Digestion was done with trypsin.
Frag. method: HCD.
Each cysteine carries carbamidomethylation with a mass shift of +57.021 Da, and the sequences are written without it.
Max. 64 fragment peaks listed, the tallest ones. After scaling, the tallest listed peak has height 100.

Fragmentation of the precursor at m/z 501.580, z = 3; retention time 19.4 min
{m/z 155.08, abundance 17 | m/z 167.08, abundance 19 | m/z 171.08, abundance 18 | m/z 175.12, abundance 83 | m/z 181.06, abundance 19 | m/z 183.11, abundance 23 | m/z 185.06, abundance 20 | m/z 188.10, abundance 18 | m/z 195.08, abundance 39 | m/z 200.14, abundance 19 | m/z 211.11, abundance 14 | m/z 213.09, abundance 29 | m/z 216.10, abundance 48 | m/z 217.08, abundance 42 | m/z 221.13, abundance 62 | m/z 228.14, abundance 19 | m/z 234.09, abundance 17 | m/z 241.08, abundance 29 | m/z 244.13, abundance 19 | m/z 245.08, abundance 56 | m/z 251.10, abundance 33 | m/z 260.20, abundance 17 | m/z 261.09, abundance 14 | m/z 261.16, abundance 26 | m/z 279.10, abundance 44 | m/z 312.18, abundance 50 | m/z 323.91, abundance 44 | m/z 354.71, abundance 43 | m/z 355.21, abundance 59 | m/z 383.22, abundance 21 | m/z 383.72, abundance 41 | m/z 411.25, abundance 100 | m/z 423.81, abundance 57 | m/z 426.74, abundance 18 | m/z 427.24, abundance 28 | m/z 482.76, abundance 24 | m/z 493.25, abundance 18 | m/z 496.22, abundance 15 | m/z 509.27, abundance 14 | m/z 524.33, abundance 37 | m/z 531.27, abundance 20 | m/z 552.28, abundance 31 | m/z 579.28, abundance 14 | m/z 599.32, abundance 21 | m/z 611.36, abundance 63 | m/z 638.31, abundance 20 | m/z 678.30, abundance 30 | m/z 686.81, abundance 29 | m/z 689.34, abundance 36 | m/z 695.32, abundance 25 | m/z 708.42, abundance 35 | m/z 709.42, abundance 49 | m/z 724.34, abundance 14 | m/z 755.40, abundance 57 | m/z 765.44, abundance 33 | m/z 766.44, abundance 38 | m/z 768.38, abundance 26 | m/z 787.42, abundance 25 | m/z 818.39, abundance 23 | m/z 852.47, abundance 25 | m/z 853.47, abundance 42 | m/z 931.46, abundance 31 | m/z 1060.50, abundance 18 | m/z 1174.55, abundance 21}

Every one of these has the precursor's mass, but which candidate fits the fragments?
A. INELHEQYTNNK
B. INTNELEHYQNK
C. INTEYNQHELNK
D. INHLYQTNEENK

Result: B, INTNELEHYQNK. Matched b and y ion counts: 5 for A, 10 for B, 5 for C and 4 for D.

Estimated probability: 99%
Peaks accounted for: 200.14 -> a2+ | 211.11 -> b2-NH3+ | 228.14 -> b2+ | 244.13 -> y2-NH3+ | 261.16 -> y2+ | 552.28 -> y4+ | 638.31 -> y10++ | 686.81 -> y11-NH3++ | 689.34 -> y5+ | 695.32 -> y11++ | 818.39 -> y6+ | 931.46 -> y7+ | 1060.50 -> y8+ | 1174.55 -> y9+